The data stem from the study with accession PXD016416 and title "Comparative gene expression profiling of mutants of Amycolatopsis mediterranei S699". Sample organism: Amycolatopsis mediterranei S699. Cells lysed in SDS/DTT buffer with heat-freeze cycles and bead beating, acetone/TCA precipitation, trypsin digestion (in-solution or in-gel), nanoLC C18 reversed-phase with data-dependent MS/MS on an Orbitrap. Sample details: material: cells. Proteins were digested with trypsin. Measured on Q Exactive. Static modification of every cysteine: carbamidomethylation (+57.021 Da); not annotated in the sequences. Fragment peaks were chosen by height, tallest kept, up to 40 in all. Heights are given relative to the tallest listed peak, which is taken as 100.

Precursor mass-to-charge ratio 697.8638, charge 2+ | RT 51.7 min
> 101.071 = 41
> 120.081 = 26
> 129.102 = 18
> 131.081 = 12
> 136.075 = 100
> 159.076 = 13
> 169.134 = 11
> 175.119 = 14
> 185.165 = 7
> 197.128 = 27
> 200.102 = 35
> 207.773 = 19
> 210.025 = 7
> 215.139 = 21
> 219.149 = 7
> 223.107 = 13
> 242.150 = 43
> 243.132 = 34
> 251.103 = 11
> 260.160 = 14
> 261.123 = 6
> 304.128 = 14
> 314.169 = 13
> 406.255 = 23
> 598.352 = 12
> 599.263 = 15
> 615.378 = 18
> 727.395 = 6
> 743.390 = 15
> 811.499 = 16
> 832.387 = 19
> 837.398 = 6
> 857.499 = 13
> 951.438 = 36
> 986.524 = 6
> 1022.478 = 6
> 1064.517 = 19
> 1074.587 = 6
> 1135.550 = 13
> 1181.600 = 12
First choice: ASYSEGKLDIAQL [0.90]
Calculated monoisotopic mass: 1393.7089 Da
Bond coverage: 5 of 12
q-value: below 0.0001
Protein match: Long-chain-fatty-acid--CoA ligase (RAM_43160, A0A9R0UDL7)
Species: Amycolatopsis mediterranei
Precursor neutral mass: 1393.713 Da
Residues whose order the peaks leave open: A1-S2, Y3-E5, G6-D9, Q12-L13
Peak annotations:
> 101.071 = 41 imm. Q
> 120.081 = 26 unknown
> 129.102 = 18 unknown
> 131.081 = 12 a2
> 136.075 = 100 imm. Y
> 159.076 = 13 b2
> 169.134 = 11 unknown
> 175.119 = 14 unknown
> 185.165 = 7 unknown
> 197.128 = 27 unknown
> 200.102 = 35 unknown
> 207.773 = 19 unknown
> 210.025 = 7 unknown
> 215.139 = 21 unknown
> 219.149 = 7 unknown
> 223.107 = 13 unknown
> 242.150 = 43 y2-H2O
> 243.132 = 34 y2-NH3
> 251.103 = 11 unknown
> 260.160 = 14 y2
> 261.123 = 6 unknown
> 304.128 = 14 b3-H2O
> 314.169 = 13 y3-NH3
> 406.255 = 23 unknown
> 598.352 = 12 unknown
> 599.263 = 15 unknown
> 615.378 = 18 unknown
> 727.395 = 6 unknown
> 743.390 = 15 unknown
> 811.499 = 16 unknown
> 832.387 = 19 unknown
> 837.398 = 6 unknown
> 857.499 = 13 y8
> 951.438 = 36 b9
> 986.524 = 6 unknown
> 1022.478 = 6 unknown
> 1064.517 = 19 b10
> 1074.587 = 6 unknown
> 1135.550 = 13 b11
> 1181.600 = 12 unknown